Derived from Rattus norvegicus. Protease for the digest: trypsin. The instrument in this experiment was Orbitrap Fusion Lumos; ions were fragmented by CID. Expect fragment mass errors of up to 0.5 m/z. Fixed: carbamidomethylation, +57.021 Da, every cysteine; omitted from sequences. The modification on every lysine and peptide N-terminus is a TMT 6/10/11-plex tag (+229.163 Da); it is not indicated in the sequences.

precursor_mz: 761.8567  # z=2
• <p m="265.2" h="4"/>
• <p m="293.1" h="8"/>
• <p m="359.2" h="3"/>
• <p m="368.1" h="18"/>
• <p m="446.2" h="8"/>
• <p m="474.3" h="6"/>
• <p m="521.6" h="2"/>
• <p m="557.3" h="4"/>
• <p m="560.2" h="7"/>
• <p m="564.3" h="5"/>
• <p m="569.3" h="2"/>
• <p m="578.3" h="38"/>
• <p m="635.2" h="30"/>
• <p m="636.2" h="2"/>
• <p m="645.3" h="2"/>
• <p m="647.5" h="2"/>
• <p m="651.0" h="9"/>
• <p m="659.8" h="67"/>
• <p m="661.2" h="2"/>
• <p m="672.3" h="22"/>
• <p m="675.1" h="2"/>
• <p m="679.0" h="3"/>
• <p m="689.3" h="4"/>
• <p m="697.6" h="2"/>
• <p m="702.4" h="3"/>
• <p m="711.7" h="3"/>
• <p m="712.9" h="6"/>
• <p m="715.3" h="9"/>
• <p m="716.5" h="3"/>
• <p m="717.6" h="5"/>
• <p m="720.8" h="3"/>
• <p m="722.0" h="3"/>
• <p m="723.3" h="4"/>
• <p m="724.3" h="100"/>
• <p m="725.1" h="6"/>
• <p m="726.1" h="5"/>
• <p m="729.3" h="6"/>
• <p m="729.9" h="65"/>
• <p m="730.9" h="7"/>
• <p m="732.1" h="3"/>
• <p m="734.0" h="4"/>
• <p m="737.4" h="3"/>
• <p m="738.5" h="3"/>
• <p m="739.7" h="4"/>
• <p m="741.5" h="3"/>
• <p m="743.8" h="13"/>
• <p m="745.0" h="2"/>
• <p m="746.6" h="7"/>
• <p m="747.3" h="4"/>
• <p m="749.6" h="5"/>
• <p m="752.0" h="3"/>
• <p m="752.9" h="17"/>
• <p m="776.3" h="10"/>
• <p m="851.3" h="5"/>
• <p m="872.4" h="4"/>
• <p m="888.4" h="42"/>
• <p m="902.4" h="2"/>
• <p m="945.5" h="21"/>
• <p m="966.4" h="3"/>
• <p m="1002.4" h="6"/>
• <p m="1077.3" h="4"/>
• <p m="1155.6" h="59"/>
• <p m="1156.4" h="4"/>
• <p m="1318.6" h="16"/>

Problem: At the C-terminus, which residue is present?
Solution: Glycine [G].

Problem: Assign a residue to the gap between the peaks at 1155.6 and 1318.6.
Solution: For a gap of 163.0, the match is tyrosine (Y), with residue mass 163.1.

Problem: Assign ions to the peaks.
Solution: 359.2: b1, 368.1: y3, 446.2: b2, 560.2: y5-18, 578.3: y5, 635.2: y6, 636.2: y6 isotope, 672.3: b4, 741.5: b5-18, 752.9: precursor-18(2+), 851.3: y8, 888.4: b6, 945.5: b7, 1155.6: b9, 1156.4: b9 isotope, 1318.6: b10

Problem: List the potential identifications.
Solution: ESPESEGPIYEG (confidence 0.99)

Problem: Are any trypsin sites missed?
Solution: Count: 0.

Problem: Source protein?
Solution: Vacuolar protein sorting-associated protein 35 (Vps35, A0A8I6AI89), residues 782 to 793.

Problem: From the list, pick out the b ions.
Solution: b1, b2, b4, b6, b7, b9 and b10.

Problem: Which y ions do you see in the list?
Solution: y3, y5, y6 and y8.